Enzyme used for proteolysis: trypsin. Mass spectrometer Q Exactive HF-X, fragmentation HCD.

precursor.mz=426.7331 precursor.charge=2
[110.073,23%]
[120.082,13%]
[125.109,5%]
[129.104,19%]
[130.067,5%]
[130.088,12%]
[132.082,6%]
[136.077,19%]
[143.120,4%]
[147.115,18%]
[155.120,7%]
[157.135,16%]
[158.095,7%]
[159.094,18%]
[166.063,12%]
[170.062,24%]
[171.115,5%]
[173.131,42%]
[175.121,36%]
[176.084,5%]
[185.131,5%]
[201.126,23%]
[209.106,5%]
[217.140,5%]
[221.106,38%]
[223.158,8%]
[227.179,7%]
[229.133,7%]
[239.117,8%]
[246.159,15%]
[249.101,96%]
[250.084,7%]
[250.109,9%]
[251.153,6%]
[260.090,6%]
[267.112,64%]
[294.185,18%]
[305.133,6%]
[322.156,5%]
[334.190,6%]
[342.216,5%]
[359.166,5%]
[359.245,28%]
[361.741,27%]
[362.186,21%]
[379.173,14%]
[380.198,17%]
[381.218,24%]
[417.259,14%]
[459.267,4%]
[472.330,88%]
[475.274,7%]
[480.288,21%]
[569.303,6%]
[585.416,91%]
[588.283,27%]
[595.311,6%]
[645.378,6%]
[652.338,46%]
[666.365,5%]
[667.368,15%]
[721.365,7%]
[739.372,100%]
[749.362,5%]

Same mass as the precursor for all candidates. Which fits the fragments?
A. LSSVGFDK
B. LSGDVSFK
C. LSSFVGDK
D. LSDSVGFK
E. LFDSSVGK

B, sequence LSGDVSFK.

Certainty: very strong
Fragment matches:
147.115: y1
294.185: y2
381.218: y3
480.288: y4
595.311: y5
652.338: y6
739.372: y7
201.126: b2
129.104: y1-H2O
130.088: y1-NH3
721.365: y7-H2O
173.131: a2
260.090: int SGD
120.082: immonium F
Likely co-fragmented peptide: EHILLAR/2 at m/z 426.26, with y1 175.121, y2 246.159, b2 267.112, y3 359.245, b3 380.198, y4 472.330, y5 585.416